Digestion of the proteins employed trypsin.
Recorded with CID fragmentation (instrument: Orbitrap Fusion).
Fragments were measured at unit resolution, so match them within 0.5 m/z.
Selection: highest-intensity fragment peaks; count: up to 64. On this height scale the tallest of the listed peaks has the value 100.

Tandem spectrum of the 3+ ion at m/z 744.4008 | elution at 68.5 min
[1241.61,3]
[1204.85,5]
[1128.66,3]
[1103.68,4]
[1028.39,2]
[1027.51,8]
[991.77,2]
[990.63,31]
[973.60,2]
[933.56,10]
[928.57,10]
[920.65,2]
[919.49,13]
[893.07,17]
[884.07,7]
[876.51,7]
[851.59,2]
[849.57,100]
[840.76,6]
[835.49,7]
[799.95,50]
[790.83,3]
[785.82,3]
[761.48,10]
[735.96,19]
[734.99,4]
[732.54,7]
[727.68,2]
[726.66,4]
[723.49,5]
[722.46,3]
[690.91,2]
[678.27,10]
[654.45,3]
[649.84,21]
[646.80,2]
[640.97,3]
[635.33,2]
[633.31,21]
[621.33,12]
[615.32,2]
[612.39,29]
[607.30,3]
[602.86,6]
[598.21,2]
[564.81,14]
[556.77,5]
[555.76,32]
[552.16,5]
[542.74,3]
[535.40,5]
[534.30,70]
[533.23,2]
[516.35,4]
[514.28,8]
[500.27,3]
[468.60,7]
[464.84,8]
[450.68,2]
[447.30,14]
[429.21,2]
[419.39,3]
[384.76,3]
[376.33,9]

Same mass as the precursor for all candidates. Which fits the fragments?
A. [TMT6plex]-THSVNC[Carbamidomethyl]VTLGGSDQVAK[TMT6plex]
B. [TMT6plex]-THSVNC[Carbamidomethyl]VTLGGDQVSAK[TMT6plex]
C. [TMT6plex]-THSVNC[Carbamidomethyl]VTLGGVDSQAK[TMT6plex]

Which one? B, [TMT6plex]-THSVNC[Carbamidomethyl]VTLGGDQVSAK[TMT6plex].

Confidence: almost certain
Labelled peaks: 376.33 -> y1; 447.30 -> y2; 534.30 -> y3; 633.31 -> y4; 761.48 -> y5; 876.51 -> y6; 933.56 -> y7; 990.63 -> y8; 1103.68 -> y9; 1204.85 -> y10; 602.86 -> y10^2; 732.54 -> y12^2; 654.45 -> b4; 1027.51 -> b7; 1128.66 -> b8; 564.81 -> b8^2; 1241.61 -> b9; 621.33 -> b9^2; 649.84 -> b10^2; 678.27 -> b11^2; 735.96 -> b12^2; 799.95 -> b13^2; 849.57 -> b14^2; 893.07 -> b15^2; 516.35 -> y3-18; 555.76 -> b8-18^2; 612.39 -> b9-18^2; 919.49 -> b16-18^2; 928.57 -> b6 or b16^2; 535.40 -> y3+i; 991.77 -> y8+i; 1028.39 -> b7+i